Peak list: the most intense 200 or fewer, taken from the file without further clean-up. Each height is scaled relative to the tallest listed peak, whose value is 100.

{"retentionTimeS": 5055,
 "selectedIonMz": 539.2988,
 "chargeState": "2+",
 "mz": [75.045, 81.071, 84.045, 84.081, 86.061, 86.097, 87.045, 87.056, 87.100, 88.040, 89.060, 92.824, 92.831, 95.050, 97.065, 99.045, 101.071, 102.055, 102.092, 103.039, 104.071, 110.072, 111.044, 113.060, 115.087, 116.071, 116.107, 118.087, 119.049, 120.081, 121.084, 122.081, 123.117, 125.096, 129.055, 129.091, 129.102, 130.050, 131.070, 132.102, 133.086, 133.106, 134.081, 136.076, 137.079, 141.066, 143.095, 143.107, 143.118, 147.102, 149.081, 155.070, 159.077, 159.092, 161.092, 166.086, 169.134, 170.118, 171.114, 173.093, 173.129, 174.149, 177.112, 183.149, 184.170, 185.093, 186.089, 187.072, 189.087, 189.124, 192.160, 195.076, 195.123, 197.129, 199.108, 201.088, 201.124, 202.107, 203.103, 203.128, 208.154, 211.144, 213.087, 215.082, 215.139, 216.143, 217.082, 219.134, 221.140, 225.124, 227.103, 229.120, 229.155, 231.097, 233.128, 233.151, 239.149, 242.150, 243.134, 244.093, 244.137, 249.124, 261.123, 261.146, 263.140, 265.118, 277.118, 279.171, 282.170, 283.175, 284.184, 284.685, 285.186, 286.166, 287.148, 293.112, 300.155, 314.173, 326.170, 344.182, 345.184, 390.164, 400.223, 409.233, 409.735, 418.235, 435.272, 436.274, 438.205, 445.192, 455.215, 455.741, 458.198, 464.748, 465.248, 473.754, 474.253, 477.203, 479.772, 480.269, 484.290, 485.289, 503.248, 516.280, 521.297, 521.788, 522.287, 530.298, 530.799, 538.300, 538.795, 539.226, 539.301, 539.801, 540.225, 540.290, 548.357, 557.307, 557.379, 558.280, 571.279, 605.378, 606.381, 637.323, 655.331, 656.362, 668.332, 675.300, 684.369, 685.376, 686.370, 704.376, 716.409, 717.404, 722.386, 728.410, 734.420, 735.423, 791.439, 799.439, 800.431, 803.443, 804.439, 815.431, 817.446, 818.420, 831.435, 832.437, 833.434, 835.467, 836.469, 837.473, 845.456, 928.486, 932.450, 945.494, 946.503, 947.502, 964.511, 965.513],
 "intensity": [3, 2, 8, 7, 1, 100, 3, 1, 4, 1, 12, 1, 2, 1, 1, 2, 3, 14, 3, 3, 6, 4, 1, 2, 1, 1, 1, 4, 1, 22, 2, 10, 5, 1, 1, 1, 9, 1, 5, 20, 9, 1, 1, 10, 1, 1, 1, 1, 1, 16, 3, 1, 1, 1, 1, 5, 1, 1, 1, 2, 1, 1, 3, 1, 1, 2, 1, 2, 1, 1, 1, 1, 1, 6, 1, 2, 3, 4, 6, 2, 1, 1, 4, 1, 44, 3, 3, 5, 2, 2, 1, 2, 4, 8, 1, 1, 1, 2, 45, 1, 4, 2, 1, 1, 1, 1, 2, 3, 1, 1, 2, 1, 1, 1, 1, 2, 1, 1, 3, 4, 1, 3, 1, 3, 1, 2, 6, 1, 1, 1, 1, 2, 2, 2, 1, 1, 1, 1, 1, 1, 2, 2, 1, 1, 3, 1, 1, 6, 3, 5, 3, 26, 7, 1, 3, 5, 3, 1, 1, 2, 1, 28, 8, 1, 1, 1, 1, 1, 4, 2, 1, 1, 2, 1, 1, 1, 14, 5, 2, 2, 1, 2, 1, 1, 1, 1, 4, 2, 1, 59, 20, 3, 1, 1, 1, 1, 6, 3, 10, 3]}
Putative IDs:
1) LETEGLRFL	0.99
Elemental formula: C49H80N12O15 | Precursor mass error: -3.3 ppm | Intensity explained: 60% | Backbone bonds with an ion: 8 of 8 | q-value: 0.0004 | Observed mass: 1076.583 Da
Annotation: 132.102 y1, 279.171 y2, 435.272 y3, 548.357 y4, 605.378 y5, 734.420 y6, 835.467 y7, 418.235 y7 2+, 964.511 y8, 243.134 b2, 344.182 b3, 799.439 b7, 400.223 b7 2+, 946.503 b8, 473.754 b8 2+, 716.409 y6-H2O, 409.233 y7-H2O 2+, 225.124 b2-H2O, 326.170 b3-H2O, 455.215 b4-H2O, 928.486 b8-H2O, 464.748 b8-H2O 2+, 215.139 a2, 530.298 prec-H2O 2+, 539.301 prec 2+, 143.118 int. GL-CO, 159.077 int. EG-CO, 171.114 int. GL, 187.072 int. EG, 203.103 int. ET-CO, 213.087 int. ET-H2O, 231.097 int. ET, 300.155 int. EGL, 84.045 E-H2O immonium, 86.097 L/I immonium, 102.055 E immonium, 120.081 F immonium, 87.100 L/I immonium isotope, 121.084 F immonium isotope, 133.106 y1 isotope, 216.143 a2 isotope, 244.137 b2 isotope, 345.184 b3 isotope, 409.735 y7-H2O 2+ isotope, 436.274 y3 isotope, 465.248 b8-H2O 2+ isotope, 474.253 b8 2+ isotope, 530.799 prec-H2O 2+ isotope, 539.801 prec 2+ isotope, 606.381 y5 isotope, 735.423 y6 isotope, 836.469 y7 isotope, 837.473 y7 2nd isotope, 947.502 b8 isotope, 965.513 y8 isotope

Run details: Sample source (organism): Homo sapiens. Sample conditions: strain: HMy2.C1R transfected with HLA-B*40:02; material: B lymphoblastoid cells; extract: HLA class I-bound peptides (W6/32 immunoaffinity, acid elution). Protease: none. Instrument used: Q Exactive. Fragmentation used: HCD.